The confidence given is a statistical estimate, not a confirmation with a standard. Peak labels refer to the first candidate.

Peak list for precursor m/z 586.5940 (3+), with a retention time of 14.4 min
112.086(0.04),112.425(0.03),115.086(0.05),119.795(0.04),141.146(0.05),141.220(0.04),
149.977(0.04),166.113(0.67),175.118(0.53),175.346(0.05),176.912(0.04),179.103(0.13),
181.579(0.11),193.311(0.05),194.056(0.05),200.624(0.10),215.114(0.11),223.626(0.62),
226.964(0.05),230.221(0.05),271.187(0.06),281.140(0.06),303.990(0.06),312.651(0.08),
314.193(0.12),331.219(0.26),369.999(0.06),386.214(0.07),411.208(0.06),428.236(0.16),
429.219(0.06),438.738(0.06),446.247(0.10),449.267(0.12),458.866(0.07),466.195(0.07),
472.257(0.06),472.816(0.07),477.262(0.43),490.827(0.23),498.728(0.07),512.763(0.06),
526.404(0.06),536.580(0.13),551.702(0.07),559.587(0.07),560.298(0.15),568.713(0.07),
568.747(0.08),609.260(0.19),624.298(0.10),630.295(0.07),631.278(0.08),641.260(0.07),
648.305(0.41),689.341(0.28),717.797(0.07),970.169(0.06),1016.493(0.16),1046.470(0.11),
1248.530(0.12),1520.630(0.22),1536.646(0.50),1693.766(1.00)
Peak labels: [(112.086, "R-NH3 immonium"), (166.113, "y2++"), (175.118, "y1"), (215.114, "y3-NH3++"), (223.626, "y3++"), (281.140, "y4++"), (314.193, "y2-NH3"), (331.219, "y2"), (428.236, "y3-H2O"), (429.219, "y3-NH3"), (446.247, "y3"), (449.267, "a2"), (477.262, "b2"), (560.298, "b3-CH4SO"), (609.260, "y10-CH4SO++"), (624.298, "b3"), (630.295, "y5-H2O"), (631.278, "y5-NH3"), (641.260, "y10++"), (648.305, "y5"), (689.341, "b4-CH4SO"), (1046.470, "b7-CH4SO"), (1248.530, "b9-CH4SO")]
Hits:
- [+304.2071]-GDM[+15.9949]EQNDSDN[+0.9840]RR	firm, 99%
Modified residues: a TMTpro tag on the N-terminus, oxidation on M3 and deamidation on N10
Bonds covered: 7 of 11
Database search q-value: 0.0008
Precursor neutral mass: 1756.760 Da
Order not shown by the fragments: G1-D2, E4-D7

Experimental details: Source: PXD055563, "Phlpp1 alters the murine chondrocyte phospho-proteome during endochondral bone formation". The sample was taken from Mus musculus. Recorded for this sample: material: chondrocytes; extract: total protein (unenriched); fraction: 11. For digestion, trypsin was used. For these measurements the instrument was Orbitrap Fusion Lumos.